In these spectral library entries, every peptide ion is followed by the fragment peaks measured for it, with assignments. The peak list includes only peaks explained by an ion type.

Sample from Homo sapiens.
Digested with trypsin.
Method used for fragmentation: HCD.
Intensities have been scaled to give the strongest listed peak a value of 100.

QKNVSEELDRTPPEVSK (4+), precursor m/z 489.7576
• 129.10 (int. 71.6) y1-H2O
• 130.09 (int. 22.7) y1-NH3
• 147.11 (int. 35.1) y1
• 186.12 (int. 13.0) internal-NV-CO
• 189.09 (int. 10.8) internal-SE-CO
• 199.07 (int. 8.4) internal-SE-H2O
• 199.11 (int. 11.1) internal-TP
• 214.12 (int. 8.6) internal-NV
• 216.14 (int. 20.8) y2-H2O
• 217.08 (int. 14.4) internal-SE
• 227.10 (int. 13.1) internal-PE
• 234.15 (int. 82.9) y2
• 239.15 (int. 11.3) b2-H2O
• 240.13 (int. 46.8) b2-NH3
• 270.15 (int. 8.2) b5-H2O^2+
• 270.64 (int. 19.8) b5-NH3^2+
• 324.16 (int. 8.4) internal-PPE
• 326.17 (int. 12.7) internal-PEV
• 328.68 (int. 11.3) y6^2+
• 333.21 (int. 40.0) y3
• 334.67 (int. 9.2) b6-H2O^2+
• 354.18 (int. 29.2) b3-NH3
• 371.21 (int. 15.6) b3
• 452.26 (int. 8.7) b4-H2O
• 453.25 (int. 34.0) b4-NH3
• 457.26 (int. 24.4) y8^2+
• 462.26 (int. 13.2) y4
• 485.25 (int. 16.1) precursor-H2O^4+
• 485.51 (int. 26.6) precursor-H2O^4+ iso1
• 514.77 (int. 43.3) y9^2+
• 540.28 (int. 10.0) b5-NH3
• 559.31 (int. 47.1) y5
• 571.32 (int. 89.9) y10^2+
• 626.83 (int. 27.1) y11-H2O^2+
• 635.84 (int. 100.0) y11^2+
• 642.32 (int. 11.8) b11-NH3^2+
• 656.36 (int. 33.3) y6
• 668.34 (int. 8.6) b6-H2O
• 691.36 (int. 34.3) y12-H2O^2+
• 700.36 (int. 85.5) y12^2+
• 734.87 (int. 17.0) y13-H2O^2+
• 743.87 (int. 60.4) y13^2+
• 793.40 (int. 11.5) y14^2+
• 803.40 (int. 15.9) b14-H2O^2+
• 850.43 (int. 9.0) y15^2+
Estimated confidence: 99%

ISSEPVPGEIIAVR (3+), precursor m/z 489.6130
• 102.06 (int. 6.3) imm. E
• 127.09 (int. 4.3) internal-PG-CO
• 155.08 (int. 17.4) internal-PG
• 169.13 (int. 19.1) internal-PV-CO
• 173.13 (int. 6.5) a2
• 175.07 (int. 1.6) internal-SS
• 175.12 (int. 12.6) y1
• 197.13 (int. 13.1) internal-PV
• 201.12 (int. 8.5) b2
• 217.08 (int. 4.2) internal-SE
• 227.10 (int. 3.7) internal-EP
• 229.66 (int. 1.8) y4^2+
• 270.14 (int. 4.0) b3-H2O
• 274.19 (int. 5.5) y2
• 284.12 (int. 33.6) internal-PGE
• 286.10 (int. 4.7) internal-SSE-H2O
• 296.12 (int. 5.8) internal-SEP-H2O
• 304.11 (int. 3.8) internal-SSE
• 314.13 (int. 14.3) internal-SEP
• 345.22 (int. 28.1) y3
• 389.20 (int. 4.3) a4
• 397.21 (int. 12.2) internal-PGEI
• 399.19 (int. 9.6) b4-H2O
• 401.17 (int. 4.3) internal-SSEP
• 413.20 (int. 1.8) internal-SEPV
• 417.20 (int. 16.6) b4
• 418.75 (int. 4.9) y8-H2O^2+
• 427.76 (int. 100.0) y8^2+
• 458.31 (int. 52.4) y4
• 496.24 (int. 4.2) b5-H2O
• 510.29 (int. 3.9) internal-PGEII
• 514.25 (int. 13.7) b5
• 571.39 (int. 32.8) y5
• 585.32 (int. 2.0) a6
• 593.33 (int. 1.9) internal-PVPGEI
• 595.31 (int. 11.6) b6-H2O
• 613.32 (int. 14.7) b6
• 700.44 (int. 20.9) y6
• 757.46 (int. 49.7) y7
• 854.51 (int. 91.8) y8
• 878.43 (int. 3.6) b9-H2O
• 896.44 (int. 8.3) b9
• 1009.52 (int. 2.1) b10
• 1050.63 (int. 1.8) y10
Estimated confidence: 99%

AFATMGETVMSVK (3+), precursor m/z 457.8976
• 120.08 (int. 100.0) imm. F
• 129.10 (int. 30.2) y1-H2O
• 130.09 (int. 12.6) y1-NH3
• 145.10 (int. 5.5) internal-AT-CO
• 147.11 (int. 36.3) y1
• 173.09 (int. 6.8) internal-AT
• 173.13 (int. 10.2) internal-TV-CO
• 187.07 (int. 5.0) internal-GE
• 191.12 (int. 67.8) a2
• 201.12 (int. 12.3) internal-TV
• 219.11 (int. 35.4) b2
• 246.18 (int. 7.0) y2
• 333.22 (int. 36.2) y3
• 391.20 (int. 9.8) b4
• 464.26 (int. 65.2) y4
• 563.33 (int. 36.6) y5
• 664.37 (int. 28.9) y6
• 832.43 (int. 14.1) y8-H2O
• 850.44 (int. 10.8) y8
Estimated confidence: 99%

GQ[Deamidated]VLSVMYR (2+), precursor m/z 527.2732
• 136.08 (int. 1.2) imm. Y
• 159.08 (int. 14.9) a2
• 170.04 (int. 1.6) b2-NH3
• 175.12 (int. 6.5) y1
• 185.16 (int. 12.5) internal-VL-CO
• 187.07 (int. 42.2) b2
• 201.12 (int. 2.4) internal-LS
• 213.16 (int. 7.7) internal-VL
• 229.12 (int. 1.3) internal-Q[Deamidated]V
• 258.14 (int. 8.6) a3
• 268.13 (int. 1.3) b3-H2O
• 282.18 (int. 1.4) internal-VLS-H2O
• 286.14 (int. 46.9) b3
• 300.19 (int. 1.5) internal-VLS
• 321.16 (int. 2.8) y2-NH3
• 338.18 (int. 9.4) y2
• 371.23 (int. 3.3) a4
• 399.22 (int. 3.6) b4
• 425.23 (int. 1.3) y7-H2O^2+
• 452.19 (int. 2.8) y3-NH3
• 468.25 (int. 1.2) b5-H2O
• 469.22 (int. 21.8) y3
• 486.26 (int. 1.6) b5
• 567.31 (int. 1.6) b6-H2O
• 568.29 (int. 23.2) y4
• 637.31 (int. 1.8) y5-H2O
• 655.32 (int. 100.0) y5
• 750.40 (int. 3.2) y6-H2O
• 768.41 (int. 61.3) y6
• 849.46 (int. 1.3) y7-H2O
• 867.47 (int. 19.2) y7
Estimated confidence: 99%

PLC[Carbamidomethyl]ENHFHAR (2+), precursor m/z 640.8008
• 110.07 (int. 7.0) imm. H
• 133.04 (int. 12.9) imm. C(cam)
• 175.12 (int. 37.7) y1
• 183.15 (int. 100.0) a2
• 211.14 (int. 35.9) b2
• 216.10 (int. 3.7) internal-EN-CO
• 229.13 (int. 2.8) y2-NH3
• 244.09 (int. 3.2) internal-EN
• 246.13 (int. 3.7) internal-LC[Carbamidomethyl]-CO
• 246.16 (int. 30.2) y2
• 252.11 (int. 2.8) internal-NH
• 262.08 (int. 6.2) internal-C[Carbamidomethyl]E-CO
• 274.12 (int. 7.0) internal-LC[Carbamidomethyl]
• 285.13 (int. 6.1) internal-HF
• 290.08 (int. 10.0) internal-C[Carbamidomethyl]E
• 334.17 (int. 3.5) y5^2+
• 343.18 (int. 5.1) a3
• 366.19 (int. 9.0) y3-NH3
• 371.17 (int. 18.7) b3
• 383.22 (int. 40.9) y3
• 391.19 (int. 4.2) y6^2+
• 403.16 (int. 3.3) internal-LC[Carbamidomethyl]E
• 404.12 (int. 8.5) internal-C[Carbamidomethyl]EN
• 446.71 (int. 3.2) y7-H2O^2+
• 455.72 (int. 3.0) y7^2+
• 472.22 (int. 3.4) a4
• 500.22 (int. 8.1) b4
• 513.26 (int. 6.5) y4-NH3
• 527.22 (int. 13.6) y8-NH3^2+
• 530.28 (int. 47.4) y4
• 535.73 (int. 38.9) y8^2+
• 541.18 (int. 7.6) internal-C[Carbamidomethyl]ENH
• 583.77 (int. 4.8) y9-NH3^2+
• 592.27 (int. 26.4) y9^2+
• 614.26 (int. 4.4) b5
• 632.29 (int. 9.7) precursor-NH3^2+
• 650.32 (int. 4.3) y5-NH3
• 667.34 (int. 35.3) y5
• 723.33 (int. 7.3) a6
• 734.29 (int. 3.0) b6-NH3
• 751.32 (int. 7.7) b6
• 764.36 (int. 8.1) y6-NH3
• 781.39 (int. 46.7) y6
• 870.39 (int. 2.9) a7
• 892.42 (int. 5.7) y7-H2O
• 893.40 (int. 6.6) y7-NH3
• 898.39 (int. 5.0) b7
• 910.43 (int. 39.4) y7
• 1035.44 (int. 4.8) b8
• 1052.45 (int. 4.2) y8-H2O
• 1053.43 (int. 17.1) y8-NH3
• 1070.46 (int. 98.0) y8
• 1166.52 (int. 6.0) y9-NH3
• 1183.54 (int. 30.7) y9
Estimated confidence: 99%